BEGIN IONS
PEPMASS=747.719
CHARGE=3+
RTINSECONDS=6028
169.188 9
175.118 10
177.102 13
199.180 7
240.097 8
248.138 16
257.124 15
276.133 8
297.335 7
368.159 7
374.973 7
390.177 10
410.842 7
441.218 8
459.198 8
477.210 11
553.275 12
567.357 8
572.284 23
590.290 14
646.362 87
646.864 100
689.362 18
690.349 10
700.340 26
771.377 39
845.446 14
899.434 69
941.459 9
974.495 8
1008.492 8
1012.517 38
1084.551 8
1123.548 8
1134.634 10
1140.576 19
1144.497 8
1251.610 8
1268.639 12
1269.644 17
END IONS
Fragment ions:
- y1, 175.118
- y4, 553.275
- y5, 700.340
- y6, 771.377
- y7, 899.434
- y8, 1012.517
- y9, 1140.576
- y10, 1268.639
- b2, 276.133
- b3, 390.177
- b4, 477.210
- b5, 590.290
- b6, 689.362
- b8, 845.446
- y7-H2O(2+), 441.218
- y9-NH3, 1123.548
- y10-NH3, 1251.610
- y17-H2O(2+), 974.495
- b4-H2O, 459.198
- b5-H2O, 572.284
- b10-NH3, 1084.551
- a1, 177.102
- a2, 248.138
- int(QQ), 257.124
- y10 13C, 1269.644
Candidates, best first: {"[Carbamidomethyl]-FANSLVGVQQQLQAFNTYR": "medium, 70%"}

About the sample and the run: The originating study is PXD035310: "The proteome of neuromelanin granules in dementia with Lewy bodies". The sample originates from Homo sapiens. The protein sample was treated with trypsin for digestion. Data were collected with HCD fragmentation on Orbitrap Fusion Lumos.